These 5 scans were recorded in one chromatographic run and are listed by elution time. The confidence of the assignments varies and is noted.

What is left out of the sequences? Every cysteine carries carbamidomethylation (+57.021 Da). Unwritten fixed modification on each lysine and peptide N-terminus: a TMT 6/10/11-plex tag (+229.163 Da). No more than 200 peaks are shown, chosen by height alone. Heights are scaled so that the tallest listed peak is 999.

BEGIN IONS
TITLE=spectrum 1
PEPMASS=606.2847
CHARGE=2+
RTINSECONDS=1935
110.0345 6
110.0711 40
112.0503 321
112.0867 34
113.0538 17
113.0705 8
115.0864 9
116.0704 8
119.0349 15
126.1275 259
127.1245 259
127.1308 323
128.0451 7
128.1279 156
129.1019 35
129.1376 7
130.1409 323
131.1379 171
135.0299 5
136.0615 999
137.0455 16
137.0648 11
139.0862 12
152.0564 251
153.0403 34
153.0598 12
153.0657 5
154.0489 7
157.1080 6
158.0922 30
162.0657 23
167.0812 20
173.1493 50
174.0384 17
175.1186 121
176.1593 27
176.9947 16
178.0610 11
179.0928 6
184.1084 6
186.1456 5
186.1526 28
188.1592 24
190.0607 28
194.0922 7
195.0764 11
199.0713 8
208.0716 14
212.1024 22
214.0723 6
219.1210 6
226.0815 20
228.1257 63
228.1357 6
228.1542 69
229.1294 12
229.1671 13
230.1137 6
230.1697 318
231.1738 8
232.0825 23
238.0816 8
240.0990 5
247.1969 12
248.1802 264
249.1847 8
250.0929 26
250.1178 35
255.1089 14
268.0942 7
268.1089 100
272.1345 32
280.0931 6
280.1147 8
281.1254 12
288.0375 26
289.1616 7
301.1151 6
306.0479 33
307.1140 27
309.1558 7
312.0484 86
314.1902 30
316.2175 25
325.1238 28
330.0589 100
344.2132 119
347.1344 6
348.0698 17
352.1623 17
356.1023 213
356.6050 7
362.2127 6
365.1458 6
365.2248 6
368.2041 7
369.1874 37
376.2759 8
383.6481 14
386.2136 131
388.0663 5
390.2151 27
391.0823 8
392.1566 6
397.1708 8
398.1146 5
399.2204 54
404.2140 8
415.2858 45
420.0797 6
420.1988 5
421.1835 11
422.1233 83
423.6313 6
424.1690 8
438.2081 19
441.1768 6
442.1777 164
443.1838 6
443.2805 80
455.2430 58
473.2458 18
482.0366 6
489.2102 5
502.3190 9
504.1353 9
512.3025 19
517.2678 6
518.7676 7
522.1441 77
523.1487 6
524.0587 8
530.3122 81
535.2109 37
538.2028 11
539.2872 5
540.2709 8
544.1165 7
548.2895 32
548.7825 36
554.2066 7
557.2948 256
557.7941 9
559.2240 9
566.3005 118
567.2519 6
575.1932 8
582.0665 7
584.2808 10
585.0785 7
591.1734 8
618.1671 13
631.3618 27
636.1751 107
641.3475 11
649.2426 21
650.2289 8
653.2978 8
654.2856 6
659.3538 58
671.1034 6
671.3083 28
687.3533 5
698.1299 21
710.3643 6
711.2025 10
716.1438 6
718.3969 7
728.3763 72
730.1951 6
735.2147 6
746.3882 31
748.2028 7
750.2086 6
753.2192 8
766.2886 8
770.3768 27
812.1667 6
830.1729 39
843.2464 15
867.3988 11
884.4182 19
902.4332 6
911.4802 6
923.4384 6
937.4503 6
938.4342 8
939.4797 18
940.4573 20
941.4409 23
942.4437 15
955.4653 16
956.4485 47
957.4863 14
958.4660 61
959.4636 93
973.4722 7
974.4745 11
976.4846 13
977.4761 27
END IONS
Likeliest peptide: NVSES[Phospho]PNR, probability 99%
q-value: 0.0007; Protein match: Peptidyl-prolyl cis-trans isomerase G (PPIG, Q13427)
Labelled peaks: 112.09: imm R-NH3 | 126.13: tag reporter | 127.12: tag reporter | 127.13: tag reporter | 128.13: tag reporter | 129.14: tag reporter | 130.14: tag reporter | 131.14: tag reporter | 157.11: y1-H2O+ | 158.09: y1-NH3+ | 175.12: y1+ | 230.17: tag ion | 231.17: tag ion isotope | 272.13: y2-NH3+ | 289.16: y2+ | 316.22: a1+ | 344.21: b1+ | 368.20: y3-H2O+ | 369.19: y3-NH3+ | 386.21: y3+ | 415.29: a2+ | 443.28: b2+ | 502.32: a3+ | 512.30: b3-H2O+ | 530.31: b3+ | 557.29: precursor-H3PO4++ | 557.79: precursor-H3PO4++ isotope | 584.28: y5-H3PO4+ | 631.36: a4+ | 641.35: b4-H2O+ | 659.35: b4+ | 671.31: y6-H3PO4+ | 728.38: b5-H3PO4+ | 770.38: y7-H3PO4+ | 939.48: b7-H3PO4+

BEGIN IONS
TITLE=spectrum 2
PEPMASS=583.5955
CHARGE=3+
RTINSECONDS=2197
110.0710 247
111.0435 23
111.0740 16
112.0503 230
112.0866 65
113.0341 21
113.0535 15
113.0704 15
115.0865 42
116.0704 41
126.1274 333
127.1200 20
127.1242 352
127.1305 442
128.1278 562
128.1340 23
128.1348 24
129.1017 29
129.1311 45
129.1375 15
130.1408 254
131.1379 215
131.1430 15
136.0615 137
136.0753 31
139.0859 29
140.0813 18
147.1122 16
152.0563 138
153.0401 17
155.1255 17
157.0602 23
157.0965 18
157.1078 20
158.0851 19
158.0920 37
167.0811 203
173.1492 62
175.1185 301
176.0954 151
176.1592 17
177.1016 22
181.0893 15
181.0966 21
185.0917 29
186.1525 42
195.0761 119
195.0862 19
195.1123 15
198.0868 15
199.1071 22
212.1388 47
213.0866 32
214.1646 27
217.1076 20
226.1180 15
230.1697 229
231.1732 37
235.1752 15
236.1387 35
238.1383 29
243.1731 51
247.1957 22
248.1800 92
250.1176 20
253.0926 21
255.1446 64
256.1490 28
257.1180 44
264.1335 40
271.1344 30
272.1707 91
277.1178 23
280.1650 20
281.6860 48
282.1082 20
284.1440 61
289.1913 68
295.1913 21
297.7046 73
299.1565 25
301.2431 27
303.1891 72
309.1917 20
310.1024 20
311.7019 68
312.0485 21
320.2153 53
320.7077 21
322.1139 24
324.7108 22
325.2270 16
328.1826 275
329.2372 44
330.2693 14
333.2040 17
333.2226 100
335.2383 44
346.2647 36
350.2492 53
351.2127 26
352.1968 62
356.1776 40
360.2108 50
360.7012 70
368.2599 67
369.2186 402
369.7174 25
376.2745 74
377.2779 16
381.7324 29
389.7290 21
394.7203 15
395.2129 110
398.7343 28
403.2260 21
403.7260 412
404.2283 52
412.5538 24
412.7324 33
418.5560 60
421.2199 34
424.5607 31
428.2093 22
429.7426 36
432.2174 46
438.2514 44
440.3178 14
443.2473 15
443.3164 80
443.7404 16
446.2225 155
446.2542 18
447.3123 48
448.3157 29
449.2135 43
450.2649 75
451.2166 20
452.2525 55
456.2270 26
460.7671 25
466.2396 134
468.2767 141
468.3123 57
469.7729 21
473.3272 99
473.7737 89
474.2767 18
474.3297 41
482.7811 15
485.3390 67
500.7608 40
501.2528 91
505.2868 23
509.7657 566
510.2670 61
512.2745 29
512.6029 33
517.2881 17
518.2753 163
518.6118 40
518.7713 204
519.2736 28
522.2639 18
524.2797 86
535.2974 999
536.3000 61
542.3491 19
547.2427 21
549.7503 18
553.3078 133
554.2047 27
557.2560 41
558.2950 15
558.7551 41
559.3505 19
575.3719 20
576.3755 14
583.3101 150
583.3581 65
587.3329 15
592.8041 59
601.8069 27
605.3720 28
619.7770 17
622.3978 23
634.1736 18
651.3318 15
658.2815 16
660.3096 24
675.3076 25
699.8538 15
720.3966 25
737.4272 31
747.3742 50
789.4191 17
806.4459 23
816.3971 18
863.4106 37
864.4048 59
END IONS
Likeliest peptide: VRHDS[Phospho]PDPS[Phospho]PPR, probability 99%
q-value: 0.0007; Protein match: BUD13 homolog (BUD13, Q9BRD0)
Labelled peaks: 110.07: imm H | 111.07: imm H isotope | 112.09: imm R-NH3 | 126.13: tag reporter | 127.12: tag reporter | 127.12: tag reporter | 127.13: tag reporter | 128.13: tag reporter | 128.13: tag reporter | 128.13: tag reporter | 129.13: tag reporter | 129.14: tag reporter | 130.14: tag reporter | 131.14: tag reporter | 131.14: tag reporter | 157.11: y1-H2O+ | 158.09: y1-NH3+ | 175.12: y1+ | 185.09: int PD-CO | 195.11: int PP | 213.09: int PD | 230.17: tag ion | 231.17: tag ion isotope | 243.17: b2++ | 253.09: int HD | 255.14: y2-NH3+ | 272.17: y2+ | 301.24: a1+ | 303.19: b3-NH3++ | 311.70: b3++ | 329.24: b1+ | 351.21: y3-H2O+ | 352.20: y3-NH3+ | 360.21: b4-H2O++ | 360.70: b4-NH3++ | 403.73: b5-H3PO4++ | 404.23: b5-H3PO4++ isotope | 452.25: b6-H3PO4++ | 468.31: b2-NH3+ | 485.34: b2+ | 509.77: b7-H3PO4++ | 510.27: b7-H3PO4++ isotope | 535.30: y5-H3PO4+ | 536.30: y5-H3PO4+ isotope | 549.75: b7-H2O++ | 558.30: b8-H3PO4++ | 558.76: b7++ | 605.37: b3-NH3+ | 622.40: b3+ | 720.40: b4-NH3+ | 737.43: b4+ | 747.37: y7-H3PO4+ | 806.45: b5-H3PO4+

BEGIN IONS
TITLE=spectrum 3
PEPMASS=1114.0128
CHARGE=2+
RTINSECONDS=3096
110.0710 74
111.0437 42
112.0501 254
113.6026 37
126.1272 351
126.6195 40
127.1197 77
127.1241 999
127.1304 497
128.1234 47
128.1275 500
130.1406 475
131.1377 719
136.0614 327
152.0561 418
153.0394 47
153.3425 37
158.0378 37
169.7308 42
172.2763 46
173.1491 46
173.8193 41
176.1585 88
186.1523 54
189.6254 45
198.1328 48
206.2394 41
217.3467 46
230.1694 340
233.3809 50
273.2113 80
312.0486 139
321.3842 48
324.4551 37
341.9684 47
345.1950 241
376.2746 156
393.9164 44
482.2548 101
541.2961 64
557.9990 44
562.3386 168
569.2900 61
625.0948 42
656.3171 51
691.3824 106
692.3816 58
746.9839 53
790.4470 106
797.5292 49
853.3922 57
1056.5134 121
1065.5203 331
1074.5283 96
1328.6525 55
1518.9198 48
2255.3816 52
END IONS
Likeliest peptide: DHSSQS[Phospho]EEEVVEGEK, probability 95%
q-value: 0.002; Protein match: BCL2/adenovirus E1B 19 kDa protein-interacting protein 3-like (BNIP3L, O60238)
Labelled peaks: 110.07: imm H | 126.13: tag reporter | 127.12: tag reporter | 127.12: tag reporter | 127.13: tag reporter | 128.12: tag reporter | 128.13: tag reporter | 130.14: tag reporter | 131.14: tag reporter | 230.17: tag ion | 345.20: b1+ | 376.27: y1+ | 482.25: b2+ | 541.30: a3+ | 562.34: y3+ | 569.29: b3+ | 656.32: b4+ | 691.38: y4+ | 692.38: y4+ isotope | 790.45: y5+ | 853.39: b6-H3PO4+

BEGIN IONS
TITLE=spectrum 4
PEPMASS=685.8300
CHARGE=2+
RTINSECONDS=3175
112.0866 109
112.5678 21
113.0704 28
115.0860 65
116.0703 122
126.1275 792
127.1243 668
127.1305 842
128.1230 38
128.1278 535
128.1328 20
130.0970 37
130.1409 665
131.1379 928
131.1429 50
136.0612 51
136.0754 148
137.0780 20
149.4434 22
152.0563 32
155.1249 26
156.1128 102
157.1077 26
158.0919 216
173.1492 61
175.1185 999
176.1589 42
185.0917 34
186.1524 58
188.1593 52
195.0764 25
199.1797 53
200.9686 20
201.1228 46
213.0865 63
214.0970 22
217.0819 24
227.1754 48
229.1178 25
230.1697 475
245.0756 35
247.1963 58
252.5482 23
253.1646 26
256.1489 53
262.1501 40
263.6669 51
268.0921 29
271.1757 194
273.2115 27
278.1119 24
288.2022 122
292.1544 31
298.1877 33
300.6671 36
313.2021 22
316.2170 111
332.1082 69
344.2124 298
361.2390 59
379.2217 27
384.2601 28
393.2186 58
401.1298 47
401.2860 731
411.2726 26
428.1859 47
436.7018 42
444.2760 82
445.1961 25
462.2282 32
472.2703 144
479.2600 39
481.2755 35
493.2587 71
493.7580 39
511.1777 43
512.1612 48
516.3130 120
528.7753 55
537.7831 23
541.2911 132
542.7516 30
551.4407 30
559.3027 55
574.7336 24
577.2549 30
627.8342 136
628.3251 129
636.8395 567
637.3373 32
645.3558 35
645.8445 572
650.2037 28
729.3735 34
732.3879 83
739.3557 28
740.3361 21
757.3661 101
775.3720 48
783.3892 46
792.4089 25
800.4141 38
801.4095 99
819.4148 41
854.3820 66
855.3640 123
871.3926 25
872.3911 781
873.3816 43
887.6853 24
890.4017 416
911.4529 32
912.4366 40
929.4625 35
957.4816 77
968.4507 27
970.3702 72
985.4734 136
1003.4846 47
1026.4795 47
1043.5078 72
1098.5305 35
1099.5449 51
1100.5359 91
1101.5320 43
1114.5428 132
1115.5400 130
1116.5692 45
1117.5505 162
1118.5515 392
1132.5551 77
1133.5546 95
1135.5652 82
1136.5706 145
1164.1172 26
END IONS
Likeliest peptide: NQS[Phospho]SEDILR, probability 80% or NQSS[Phospho]EDILR, probability 20%
Positional isomers that this scan does not fully resolve.
Protein match: Apoptosis-stimulating of p53 protein 2 (TP53BP2, Q13625)
Labelled peaks (first sequence): 112.09: imm R-NH3 | 126.13: tag reporter | 127.12: tag reporter | 127.13: tag reporter | 128.12: tag reporter | 128.13: tag reporter | 128.13: tag reporter | 130.14: tag reporter | 131.14: tag reporter | 131.14: tag reporter | 157.11: y1-H2O+ | 158.09: y1-NH3+ | 175.12: y1+ | 199.18: int IL-CO | 201.12: int DI-CO | 217.08: int SE | 227.18: int IL | 229.12: int DI | 230.17: tag ion | 245.08: int ED | 271.18: y2-NH3+ | 288.20: y2+ | 316.22: a1+ | 332.11: int SED | 344.21: b1+ | 384.26: y3-NH3+ | 401.29: y3+ | 444.28: a2+ | 472.27: b2+ | 516.31: y4+ | 541.29: b3-H3PO4+ | 628.33: b4-H3PO4+ | 636.84: precursor-H3PO4++ | 637.34: precursor-H3PO4++ isotope | 645.36: y5+ | 732.39: y6+ | 757.37: b5-H3PO4+ | 801.41: y7-H3PO4+ | 872.39: b6-H3PO4+ | 929.46: y8-H3PO4+ | 970.37: b6+ | 985.47: b7-H3PO4+

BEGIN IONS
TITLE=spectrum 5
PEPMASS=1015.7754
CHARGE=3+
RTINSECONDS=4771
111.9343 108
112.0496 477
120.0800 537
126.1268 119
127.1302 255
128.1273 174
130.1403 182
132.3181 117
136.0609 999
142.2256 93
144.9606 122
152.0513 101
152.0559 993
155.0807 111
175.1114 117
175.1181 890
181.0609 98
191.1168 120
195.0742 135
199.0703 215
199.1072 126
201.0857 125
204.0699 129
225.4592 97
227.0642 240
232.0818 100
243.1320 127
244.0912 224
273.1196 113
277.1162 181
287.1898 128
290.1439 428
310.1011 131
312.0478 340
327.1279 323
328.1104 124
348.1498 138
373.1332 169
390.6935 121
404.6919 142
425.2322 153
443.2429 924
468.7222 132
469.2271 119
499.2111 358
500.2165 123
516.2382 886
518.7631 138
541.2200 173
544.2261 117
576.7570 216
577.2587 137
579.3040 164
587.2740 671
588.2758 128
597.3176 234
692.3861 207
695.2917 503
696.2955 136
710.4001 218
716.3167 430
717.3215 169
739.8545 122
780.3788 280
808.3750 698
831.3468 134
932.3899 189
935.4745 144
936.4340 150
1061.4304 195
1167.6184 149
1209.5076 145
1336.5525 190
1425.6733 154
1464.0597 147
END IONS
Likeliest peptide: GSS[Phospho]PGIQDTLEAEDGAFETDEAPEDR, probability 80% or GS[Phospho]SPGIQDTLEAEDGAFETDEAPEDR, probability 20%
Positional isomers that this scan does not fully resolve.
Protein match: WD repeat-containing protein 3 (WDR3, Q9UNX4)
Labelled peaks (first sequence): 120.08: imm F | 126.13: tag reporter | 127.13: tag reporter | 128.13: tag reporter | 130.14: tag reporter | 155.08: int PG | 175.12: y1+ | 201.09: int EA | 243.13: int LE | 244.09: int QD | 273.12: y2-NH3+ | 277.12: int FE | 287.19: b1+ | 290.14: y2+ | 373.13: int AEDG | 443.24: b3-H3PO4+ | 499.21: y4-NH3+ | 500.22: y4-NH3+ isotope | 516.24: y4+ | 541.22: b3+ | 587.27: y5+ | 588.28: y5+ isotope | 597.32: b5-H3PO4+ | 695.29: b5+ | 696.30: b5+ isotope | 710.40: b6-H3PO4+ | 716.32: y6+ | 717.32: y6+ isotope | 780.38: a6+ | 808.38: b6+ | 831.35: y7+ | 932.39: y8+ | 936.43: b7+ | 1061.43: y9+ | 1167.62: b10-H3PO4+ | 1336.55: y12+

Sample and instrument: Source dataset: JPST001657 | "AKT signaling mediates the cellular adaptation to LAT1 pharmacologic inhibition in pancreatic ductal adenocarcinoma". The sample material stems from Homo sapiens. Enzyme used for proteolysis: trypsin. Instrument for these spectra: Q Exactive.